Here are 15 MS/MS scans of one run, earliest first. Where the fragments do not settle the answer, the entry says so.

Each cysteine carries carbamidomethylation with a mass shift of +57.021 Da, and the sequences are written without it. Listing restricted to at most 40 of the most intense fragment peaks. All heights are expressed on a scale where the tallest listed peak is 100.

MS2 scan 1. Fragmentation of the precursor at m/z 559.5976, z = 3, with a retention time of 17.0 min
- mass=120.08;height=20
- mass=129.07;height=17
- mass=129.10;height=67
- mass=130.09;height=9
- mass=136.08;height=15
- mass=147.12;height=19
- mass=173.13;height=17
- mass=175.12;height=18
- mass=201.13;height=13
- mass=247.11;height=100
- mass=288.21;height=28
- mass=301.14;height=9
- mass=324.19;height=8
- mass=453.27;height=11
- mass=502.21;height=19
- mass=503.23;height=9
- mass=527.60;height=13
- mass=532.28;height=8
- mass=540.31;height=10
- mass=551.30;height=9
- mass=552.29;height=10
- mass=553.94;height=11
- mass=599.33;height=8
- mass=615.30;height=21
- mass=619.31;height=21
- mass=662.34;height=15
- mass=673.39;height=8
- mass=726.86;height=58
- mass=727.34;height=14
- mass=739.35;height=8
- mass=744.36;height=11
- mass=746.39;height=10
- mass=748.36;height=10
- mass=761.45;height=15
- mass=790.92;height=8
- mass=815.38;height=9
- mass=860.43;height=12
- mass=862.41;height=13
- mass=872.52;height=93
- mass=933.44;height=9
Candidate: HYSNIEANESEEVR, firm, 99%
Explained peaks:
| m/z | ion |
|---|---|
| 175.12 | y1 |
| 532.28 | y4 |
| 619.31 | y5 |
| 862.41 | y7 |
| 933.44 | y8 |
| 502.21 | b4 |
| 615.30 | b5 |
| 815.38 | b7 |
| 136.08 | imm. Y |

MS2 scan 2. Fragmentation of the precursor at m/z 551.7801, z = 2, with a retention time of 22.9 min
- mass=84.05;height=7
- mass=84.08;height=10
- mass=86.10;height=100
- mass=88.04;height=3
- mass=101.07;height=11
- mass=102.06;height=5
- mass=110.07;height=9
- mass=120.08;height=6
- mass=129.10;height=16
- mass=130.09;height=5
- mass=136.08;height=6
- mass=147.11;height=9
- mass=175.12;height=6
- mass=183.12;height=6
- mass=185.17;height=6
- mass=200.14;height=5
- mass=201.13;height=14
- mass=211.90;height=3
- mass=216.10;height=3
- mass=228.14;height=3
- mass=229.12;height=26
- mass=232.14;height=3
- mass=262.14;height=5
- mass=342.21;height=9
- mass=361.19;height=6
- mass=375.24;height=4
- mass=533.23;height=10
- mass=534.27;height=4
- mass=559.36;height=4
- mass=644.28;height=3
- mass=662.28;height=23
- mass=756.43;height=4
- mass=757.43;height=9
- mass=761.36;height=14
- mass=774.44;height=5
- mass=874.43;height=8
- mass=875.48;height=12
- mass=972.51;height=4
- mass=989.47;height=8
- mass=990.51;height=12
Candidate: IDLVEGDEGR, firm, 99%
Explained peaks:
| m/z | ion |
|---|---|
| 175.12 | y1 |
| 232.14 | y2 |
| 361.19 | y3 |
| 533.23 | y5 |
| 662.28 | y6 |
| 761.36 | y7 |
| 874.43 | y8 |
| 989.47 | y9 |
| 229.12 | b2 |
| 342.21 | b3 |
| 644.28 | y6-H2O |
| 201.13 | a2 |
| 84.05 | imm. E-H2O |
| 86.10 | imm. L/I |
| 88.04 | imm. D |
| 102.06 | imm. E |

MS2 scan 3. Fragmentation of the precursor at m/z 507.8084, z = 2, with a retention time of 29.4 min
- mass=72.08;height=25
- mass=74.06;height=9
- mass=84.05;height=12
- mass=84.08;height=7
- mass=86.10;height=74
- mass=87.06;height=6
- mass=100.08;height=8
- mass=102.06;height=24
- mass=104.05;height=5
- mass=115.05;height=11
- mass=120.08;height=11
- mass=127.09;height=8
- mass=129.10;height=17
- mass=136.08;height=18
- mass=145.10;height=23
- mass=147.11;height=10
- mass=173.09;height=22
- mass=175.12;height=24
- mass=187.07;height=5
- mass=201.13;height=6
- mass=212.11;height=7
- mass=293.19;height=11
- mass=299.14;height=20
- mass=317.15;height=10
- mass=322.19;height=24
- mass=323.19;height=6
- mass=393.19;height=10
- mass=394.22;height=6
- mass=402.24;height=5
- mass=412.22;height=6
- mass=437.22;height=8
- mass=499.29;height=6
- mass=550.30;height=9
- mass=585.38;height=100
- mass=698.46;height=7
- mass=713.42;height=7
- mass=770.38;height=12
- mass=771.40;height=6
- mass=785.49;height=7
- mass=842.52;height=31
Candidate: ATGSIPITVR, firm, 99%
Explained peaks:
| m/z | ion |
|---|---|
| 175.12 | y1 |
| 585.38 | y5 |
| 293.19 | y5^2 |
| 698.46 | y6 |
| 785.49 | y7 |
| 842.52 | y8 |
| 173.09 | b2 |
| 317.15 | b4 |
| 212.11 | b3-H2O |
| 299.14 | b4-H2O |
| 412.22 | b5-H2O |
| 145.10 | a2 |
| 499.29 | p-NH3^2 |
| 201.13 | internal SI |
| 72.08 | imm. V |
| 74.06 | imm. T |
| 86.10 | imm. L/I |

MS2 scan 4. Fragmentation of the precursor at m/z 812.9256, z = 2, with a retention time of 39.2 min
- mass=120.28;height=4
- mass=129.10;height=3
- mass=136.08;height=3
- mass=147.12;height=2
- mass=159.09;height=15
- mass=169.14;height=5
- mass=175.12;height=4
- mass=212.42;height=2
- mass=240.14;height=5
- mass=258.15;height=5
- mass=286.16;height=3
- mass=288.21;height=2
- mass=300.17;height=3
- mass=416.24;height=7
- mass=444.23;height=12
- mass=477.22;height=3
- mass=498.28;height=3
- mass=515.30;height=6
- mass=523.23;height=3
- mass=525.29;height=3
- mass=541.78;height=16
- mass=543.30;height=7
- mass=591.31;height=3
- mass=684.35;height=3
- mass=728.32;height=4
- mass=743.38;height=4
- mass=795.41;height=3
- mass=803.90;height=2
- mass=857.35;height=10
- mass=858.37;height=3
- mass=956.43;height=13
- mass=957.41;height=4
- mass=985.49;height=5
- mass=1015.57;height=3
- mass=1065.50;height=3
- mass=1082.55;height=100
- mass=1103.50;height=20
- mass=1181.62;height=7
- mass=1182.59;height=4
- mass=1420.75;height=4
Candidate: GSLWVPGGQGGSGNPVR, good, 90%
Explained peaks:
| m/z | ion |
|---|---|
| 175.12 | y1 |
| 743.38 | y8 |
| 985.49 | y11 |
| 1082.55 | y12 |
| 541.78 | y12^2 |
| 1181.62 | y13 |
| 591.31 | y13^2 |
| 684.35 | y14^2 |
| 444.23 | b4 |
| 543.30 | b5 |
| 240.14 | b3-H2O |
| 525.29 | b5-H2O |
| 416.24 | a4 |
| 515.30 | a5 |
| 286.16 | internal WV |
| 300.17 | internal LW |
| 159.09 | imm. W |

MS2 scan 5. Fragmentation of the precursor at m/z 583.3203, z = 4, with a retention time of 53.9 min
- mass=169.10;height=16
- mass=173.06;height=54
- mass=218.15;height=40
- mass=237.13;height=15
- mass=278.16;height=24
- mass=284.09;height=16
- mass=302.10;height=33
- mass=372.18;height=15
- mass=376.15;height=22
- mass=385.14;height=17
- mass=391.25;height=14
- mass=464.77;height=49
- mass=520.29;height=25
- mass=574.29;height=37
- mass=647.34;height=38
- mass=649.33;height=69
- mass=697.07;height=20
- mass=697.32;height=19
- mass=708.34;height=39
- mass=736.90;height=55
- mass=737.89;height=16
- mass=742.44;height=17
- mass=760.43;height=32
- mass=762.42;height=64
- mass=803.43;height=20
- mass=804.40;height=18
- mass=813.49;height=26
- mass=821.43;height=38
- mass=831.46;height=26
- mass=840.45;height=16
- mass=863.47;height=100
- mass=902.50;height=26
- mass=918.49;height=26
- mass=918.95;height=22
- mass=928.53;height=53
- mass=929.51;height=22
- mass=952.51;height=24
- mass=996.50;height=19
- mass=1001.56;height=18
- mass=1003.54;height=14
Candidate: IKPGVTTEEIDHAVHLACIAR, speculative, 25%; else another sequence or form, fair, 75%
Explained peaks:
| m/z | ion |
|---|---|
| 840.45 | y7 |
| 996.50 | y18^2 |
| 736.90 | b14-H2O^2 |

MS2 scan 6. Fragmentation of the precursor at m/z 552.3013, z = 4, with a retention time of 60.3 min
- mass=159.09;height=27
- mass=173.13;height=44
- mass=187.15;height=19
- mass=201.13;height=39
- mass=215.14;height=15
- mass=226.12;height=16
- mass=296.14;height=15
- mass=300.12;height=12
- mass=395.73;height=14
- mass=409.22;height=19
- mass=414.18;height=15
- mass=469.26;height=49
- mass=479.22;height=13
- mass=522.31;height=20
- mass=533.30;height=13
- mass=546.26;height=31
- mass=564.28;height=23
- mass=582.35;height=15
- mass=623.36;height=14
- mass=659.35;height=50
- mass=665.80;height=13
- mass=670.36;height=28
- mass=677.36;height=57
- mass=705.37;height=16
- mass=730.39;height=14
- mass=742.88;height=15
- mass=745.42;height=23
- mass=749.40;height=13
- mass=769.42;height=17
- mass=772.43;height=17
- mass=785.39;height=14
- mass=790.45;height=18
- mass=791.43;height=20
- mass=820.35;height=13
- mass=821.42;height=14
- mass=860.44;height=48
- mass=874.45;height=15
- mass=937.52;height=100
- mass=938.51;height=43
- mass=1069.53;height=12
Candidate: VTLASHLPSDFTPAVHASLDK, good, 90%
Explained peaks:
| m/z | ion |
|---|---|
| 533.30 | y5 |
| 670.36 | y6 |
| 769.42 | y7 |
| 937.52 | y9 |
| 469.26 | y9^2 |
| 742.88 | y14^2 |
| 201.13 | b2 |
| 173.13 | a2 |
| 296.14 | internal ASH |
| 300.12 | internal PSD |
| 409.22 | internal LASH |

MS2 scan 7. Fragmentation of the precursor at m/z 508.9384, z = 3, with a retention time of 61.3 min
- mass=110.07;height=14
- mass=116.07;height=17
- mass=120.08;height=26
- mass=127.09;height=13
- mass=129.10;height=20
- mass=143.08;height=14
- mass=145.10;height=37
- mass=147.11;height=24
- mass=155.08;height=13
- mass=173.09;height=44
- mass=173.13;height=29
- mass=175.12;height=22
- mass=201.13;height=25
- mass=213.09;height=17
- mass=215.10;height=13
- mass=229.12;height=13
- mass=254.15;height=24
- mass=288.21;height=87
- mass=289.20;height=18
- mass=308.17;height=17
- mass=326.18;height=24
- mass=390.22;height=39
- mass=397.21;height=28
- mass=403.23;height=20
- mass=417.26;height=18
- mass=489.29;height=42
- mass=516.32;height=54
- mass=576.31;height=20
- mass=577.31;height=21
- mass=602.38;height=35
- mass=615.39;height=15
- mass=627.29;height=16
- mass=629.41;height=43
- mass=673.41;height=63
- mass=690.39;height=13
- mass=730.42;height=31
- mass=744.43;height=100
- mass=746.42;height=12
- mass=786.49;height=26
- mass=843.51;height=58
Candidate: IDFHNPADVVEIR, firm, 99%
Explained peaks:
| m/z | ion |
|---|---|
| 175.12 | y1 |
| 288.21 | y2 |
| 417.26 | y3 |
| 516.32 | y4 |
| 615.39 | y5 |
| 730.42 | y6 |
| 229.12 | b2 |
| 627.29 | b5 |
| 201.13 | a2 |
| 110.07 | imm. H |
| 120.08 | imm. F |

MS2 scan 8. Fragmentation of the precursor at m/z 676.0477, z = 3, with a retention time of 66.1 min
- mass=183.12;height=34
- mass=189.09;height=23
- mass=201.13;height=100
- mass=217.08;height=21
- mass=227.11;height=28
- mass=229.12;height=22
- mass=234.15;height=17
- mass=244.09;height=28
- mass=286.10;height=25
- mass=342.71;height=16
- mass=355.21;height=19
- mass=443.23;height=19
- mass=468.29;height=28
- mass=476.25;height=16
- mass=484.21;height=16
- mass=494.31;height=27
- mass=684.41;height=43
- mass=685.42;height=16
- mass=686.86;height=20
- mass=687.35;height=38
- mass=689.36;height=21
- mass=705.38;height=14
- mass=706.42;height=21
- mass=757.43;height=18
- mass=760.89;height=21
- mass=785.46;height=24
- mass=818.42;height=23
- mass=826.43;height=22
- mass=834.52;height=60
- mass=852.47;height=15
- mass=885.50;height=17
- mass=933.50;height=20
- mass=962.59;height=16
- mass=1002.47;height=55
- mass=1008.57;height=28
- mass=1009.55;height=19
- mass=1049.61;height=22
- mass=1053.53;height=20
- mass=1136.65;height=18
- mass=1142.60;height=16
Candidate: LPGYVGGIQEGAVTPAGVVNK, tentative, 60%; else another sequence or form, tentative, 40%
Explained peaks:
| m/z | ion |
|---|---|
| 684.41 | y7 |
| 342.71 | y7^2 |
| 785.46 | y8 |
| 757.43 | b8 |
| 885.50 | b9 |
| 1142.60 | b12 |
| 1053.53 | b11-H2O |

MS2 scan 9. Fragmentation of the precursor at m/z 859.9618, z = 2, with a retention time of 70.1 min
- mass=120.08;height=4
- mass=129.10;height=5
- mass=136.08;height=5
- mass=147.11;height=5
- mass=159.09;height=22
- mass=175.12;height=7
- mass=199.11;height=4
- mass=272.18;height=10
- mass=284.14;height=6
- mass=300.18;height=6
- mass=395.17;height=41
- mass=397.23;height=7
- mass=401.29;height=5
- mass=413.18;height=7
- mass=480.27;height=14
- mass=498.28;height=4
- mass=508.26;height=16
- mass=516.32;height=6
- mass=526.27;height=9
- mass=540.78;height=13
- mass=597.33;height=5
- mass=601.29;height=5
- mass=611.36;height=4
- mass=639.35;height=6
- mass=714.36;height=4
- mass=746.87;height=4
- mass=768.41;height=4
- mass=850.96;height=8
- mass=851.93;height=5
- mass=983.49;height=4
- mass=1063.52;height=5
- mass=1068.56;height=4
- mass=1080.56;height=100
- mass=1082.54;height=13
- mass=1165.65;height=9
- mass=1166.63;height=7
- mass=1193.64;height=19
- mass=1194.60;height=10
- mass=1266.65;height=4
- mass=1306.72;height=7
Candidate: EPWLLPSQHN(+0.98)DIIR, firm, 98%
Explained peaks:
| m/z | ion |
|---|---|
| 175.12 | y1 |
| 401.29 | y3 |
| 516.32 | y4 |
| 768.41 | y6 |
| 1080.56 | y9 |
| 540.78 | y9^2 |
| 1193.64 | y10 |
| 597.33 | y10^2 |
| 1306.72 | y11 |
| 526.27 | b4 |
| 639.35 | b5 |
| 1063.52 | y9-NH3 |
| 395.17 | b3-H2O |
| 508.26 | b4-H2O |
| 199.11 | a2 |
| 498.28 | a4 |
| 611.36 | a5 |
| 850.96 | p-H2O^2 |
| 272.18 | internal WL-CO |
| 284.14 | internal PW |
| 300.18 | internal WL |
| 397.23 | internal PWL |
| 159.09 | imm. W |

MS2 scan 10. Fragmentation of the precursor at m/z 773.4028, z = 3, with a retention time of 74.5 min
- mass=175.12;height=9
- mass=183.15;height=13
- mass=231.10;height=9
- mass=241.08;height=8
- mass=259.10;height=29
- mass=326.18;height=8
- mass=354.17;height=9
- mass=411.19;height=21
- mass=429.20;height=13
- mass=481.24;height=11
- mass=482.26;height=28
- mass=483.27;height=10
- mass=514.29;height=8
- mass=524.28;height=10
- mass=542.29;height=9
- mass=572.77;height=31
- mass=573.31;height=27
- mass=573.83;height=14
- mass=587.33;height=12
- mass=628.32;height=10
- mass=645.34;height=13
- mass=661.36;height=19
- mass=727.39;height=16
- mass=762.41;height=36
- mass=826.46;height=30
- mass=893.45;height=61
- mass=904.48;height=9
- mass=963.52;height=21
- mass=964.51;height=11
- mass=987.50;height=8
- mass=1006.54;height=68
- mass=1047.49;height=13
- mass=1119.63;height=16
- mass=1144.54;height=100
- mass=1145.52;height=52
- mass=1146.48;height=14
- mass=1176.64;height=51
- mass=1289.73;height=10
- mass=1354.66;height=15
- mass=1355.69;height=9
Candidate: (+43.01)-TSIHFVVHPLPGTEDQLNDR, speculative, 25%; else another sequence or form, fair, 75%
Explained peaks:
| m/z | ion |
|---|---|
| 175.12 | y1 |
| 645.34 | y5 |
| 1047.49 | y9 |
| 1144.54 | y10 |
| 572.77 | y10^2 |
| 1354.66 | y12 |
| 987.50 | y17^2 |
| 964.51 | b8 |
| 628.32 | y5-NH3 |
| 483.27 | internal HFVV |

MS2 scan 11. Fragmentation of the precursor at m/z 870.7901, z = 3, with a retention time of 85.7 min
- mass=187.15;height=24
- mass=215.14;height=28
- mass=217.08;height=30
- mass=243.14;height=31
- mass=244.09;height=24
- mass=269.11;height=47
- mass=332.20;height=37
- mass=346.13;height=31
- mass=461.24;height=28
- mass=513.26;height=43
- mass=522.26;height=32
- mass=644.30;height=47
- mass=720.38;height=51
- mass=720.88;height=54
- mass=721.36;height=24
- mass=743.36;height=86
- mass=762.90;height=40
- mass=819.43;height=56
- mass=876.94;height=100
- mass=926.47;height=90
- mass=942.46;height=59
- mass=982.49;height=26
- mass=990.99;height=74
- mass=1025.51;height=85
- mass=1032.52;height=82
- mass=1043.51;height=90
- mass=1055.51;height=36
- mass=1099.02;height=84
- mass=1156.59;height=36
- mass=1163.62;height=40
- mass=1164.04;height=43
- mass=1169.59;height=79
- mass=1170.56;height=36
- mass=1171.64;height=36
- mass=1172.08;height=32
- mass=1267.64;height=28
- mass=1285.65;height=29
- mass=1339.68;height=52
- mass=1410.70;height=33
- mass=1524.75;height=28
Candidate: HCAYSLPGVALTLGRQNWHCLR isolated at M+1, speculative, 35%; else IPCDSPQSDPVDTPTSTKQRPKR, speculative, 15%; else another sequence or form, tentative, 50%
Explained peaks (top candidate):
| m/z | ion |
|---|---|
| 1339.68 | y10 |
| 1156.59 | y20^2 |
| 1169.59 | b11 |
| 720.88 | b14^2 |

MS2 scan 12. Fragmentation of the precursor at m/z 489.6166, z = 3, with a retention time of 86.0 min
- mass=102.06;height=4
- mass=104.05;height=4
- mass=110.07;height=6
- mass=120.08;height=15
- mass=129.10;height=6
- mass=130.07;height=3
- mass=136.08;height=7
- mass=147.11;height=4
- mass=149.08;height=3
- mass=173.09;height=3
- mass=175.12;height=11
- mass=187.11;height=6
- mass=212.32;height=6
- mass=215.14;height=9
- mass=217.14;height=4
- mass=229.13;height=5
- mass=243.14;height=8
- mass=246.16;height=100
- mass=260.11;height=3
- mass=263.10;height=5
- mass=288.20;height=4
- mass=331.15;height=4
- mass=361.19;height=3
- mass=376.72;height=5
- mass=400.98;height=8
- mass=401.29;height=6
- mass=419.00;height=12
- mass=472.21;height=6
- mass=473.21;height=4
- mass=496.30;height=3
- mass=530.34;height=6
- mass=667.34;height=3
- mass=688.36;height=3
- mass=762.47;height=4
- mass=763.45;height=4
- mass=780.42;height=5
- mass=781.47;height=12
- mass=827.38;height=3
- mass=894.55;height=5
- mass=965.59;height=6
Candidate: IEMQAITALAHLR, firm, 99%
Explained peaks:
| m/z | ion |
|---|---|
| 175.12 | y1 |
| 288.20 | y2 |
| 496.30 | y4 |
| 781.47 | y7 |
| 894.55 | y8 |
| 965.59 | y9 |
| 763.45 | y7-H2O |
| 215.14 | a2 |
| 102.06 | imm. E |
| 104.05 | imm. M |
| 110.07 | imm. H |

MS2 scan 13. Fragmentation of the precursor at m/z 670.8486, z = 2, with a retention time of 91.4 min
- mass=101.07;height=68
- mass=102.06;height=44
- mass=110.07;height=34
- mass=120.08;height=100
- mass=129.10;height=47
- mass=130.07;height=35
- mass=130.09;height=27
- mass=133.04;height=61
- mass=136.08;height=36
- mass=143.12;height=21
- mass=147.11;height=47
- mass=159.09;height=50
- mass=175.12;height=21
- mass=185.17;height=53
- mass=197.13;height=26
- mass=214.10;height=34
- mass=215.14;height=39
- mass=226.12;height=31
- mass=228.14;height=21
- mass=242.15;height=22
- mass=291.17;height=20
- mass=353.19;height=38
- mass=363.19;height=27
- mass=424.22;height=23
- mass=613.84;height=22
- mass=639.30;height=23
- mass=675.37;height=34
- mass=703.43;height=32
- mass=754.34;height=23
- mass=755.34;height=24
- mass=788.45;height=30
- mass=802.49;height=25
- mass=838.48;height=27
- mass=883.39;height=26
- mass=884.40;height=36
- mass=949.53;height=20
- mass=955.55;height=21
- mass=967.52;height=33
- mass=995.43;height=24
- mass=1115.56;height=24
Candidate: SGCSFVLALMQK, tentative, 60%; else another sequence or form, tentative, 40%
Explained peaks:
| m/z | ion |
|---|---|
| 147.11 | y1 |
| 703.43 | y6 |
| 802.49 | y7 |
| 129.10 | y1-H2O |
| 130.09 | y1-NH3 |
| 101.07 | imm. Q |
| 120.08 | imm. F |
| 133.04 | imm. C(cam) |

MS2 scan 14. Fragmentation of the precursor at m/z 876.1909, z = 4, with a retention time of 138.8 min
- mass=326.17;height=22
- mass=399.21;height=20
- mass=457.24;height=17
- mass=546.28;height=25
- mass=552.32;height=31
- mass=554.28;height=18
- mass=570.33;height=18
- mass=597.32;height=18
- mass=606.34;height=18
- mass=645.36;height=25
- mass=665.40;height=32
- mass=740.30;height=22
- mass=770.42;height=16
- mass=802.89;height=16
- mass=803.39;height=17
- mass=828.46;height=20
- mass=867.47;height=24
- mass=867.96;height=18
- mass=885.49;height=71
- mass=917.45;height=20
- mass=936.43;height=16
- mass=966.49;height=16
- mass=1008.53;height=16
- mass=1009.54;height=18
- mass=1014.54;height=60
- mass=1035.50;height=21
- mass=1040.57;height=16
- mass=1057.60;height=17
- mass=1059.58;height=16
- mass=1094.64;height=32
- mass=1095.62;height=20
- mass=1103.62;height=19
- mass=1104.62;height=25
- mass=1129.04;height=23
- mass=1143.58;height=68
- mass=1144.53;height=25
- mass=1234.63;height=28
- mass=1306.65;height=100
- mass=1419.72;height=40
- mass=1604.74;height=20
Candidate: DGQYFEPVVPLPDLVEVSSGEENEQVVFSHR, tentative, 50%; else DGQYFEPVVPLPDLVEVSSGEENEKVVFSHR, speculative, 10%; else another sequence or form, tentative, 40%
Explained peaks (top candidate):
| m/z | ion |
|---|---|
| 399.21 | y3 |
| 546.28 | y4 |
| 645.36 | y5 |
| 1604.74 | y14 |
| 802.89 | y14^2 |
| 966.49 | y17^2 |
| 1129.04 | y20^2 |
| 740.30 | b6 |
| 936.43 | b8 |
| 1035.50 | b9 |
| 803.39 | y14^2 isotope |

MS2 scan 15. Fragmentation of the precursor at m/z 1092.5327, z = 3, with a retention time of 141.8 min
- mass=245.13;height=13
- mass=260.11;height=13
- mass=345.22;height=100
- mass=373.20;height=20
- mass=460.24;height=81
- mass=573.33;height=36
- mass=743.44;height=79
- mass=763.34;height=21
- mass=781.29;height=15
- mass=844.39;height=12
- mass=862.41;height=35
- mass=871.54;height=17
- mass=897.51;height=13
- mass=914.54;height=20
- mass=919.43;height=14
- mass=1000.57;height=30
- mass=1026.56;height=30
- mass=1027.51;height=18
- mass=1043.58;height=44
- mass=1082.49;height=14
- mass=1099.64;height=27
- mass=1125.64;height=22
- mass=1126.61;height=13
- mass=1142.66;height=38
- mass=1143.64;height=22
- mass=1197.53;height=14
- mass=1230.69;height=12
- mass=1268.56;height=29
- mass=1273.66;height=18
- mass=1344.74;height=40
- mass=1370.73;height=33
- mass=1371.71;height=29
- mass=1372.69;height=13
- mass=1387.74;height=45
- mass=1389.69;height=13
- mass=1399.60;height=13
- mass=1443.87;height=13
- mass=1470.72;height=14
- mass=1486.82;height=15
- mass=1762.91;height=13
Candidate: IMQSSSEVGYDAMAGDFVNMVEK(+43.01)GIIDPTK, good, 90%
Explained peaks:
| m/z | ion |
|---|---|
| 345.22 | y3 |
| 460.24 | y4 |
| 573.33 | y5 |
| 743.44 | y7 |
| 914.54 | y8 |
| 1043.58 | y9 |
| 1142.66 | y10 |
| 1387.74 | y12 |
| 1486.82 | y13 |
| 245.13 | b2 |
| 763.34 | b7 |
| 862.41 | b8 |
| 919.43 | b9 |
| 1082.49 | b10 |
| 1197.53 | b11 |
| 1268.56 | b12 |
| 1399.60 | b13 |
| 897.51 | y8-NH3 |
| 1026.56 | y9-NH3 |
| 1125.64 | y10-NH3 |
| 1370.73 | y12-NH3 |
| 844.39 | b8-H2O |
| 260.11 | internal MQ |

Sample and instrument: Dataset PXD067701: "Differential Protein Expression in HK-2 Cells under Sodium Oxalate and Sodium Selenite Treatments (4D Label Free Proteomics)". This sample is of Homo sapiens origin. Experimental condition: strain: HK-2; material: cells; treatment: sodium oxalate. Enzymatic digestion was performed using trypsin. These are HCD spectra acquired on Q Exactive.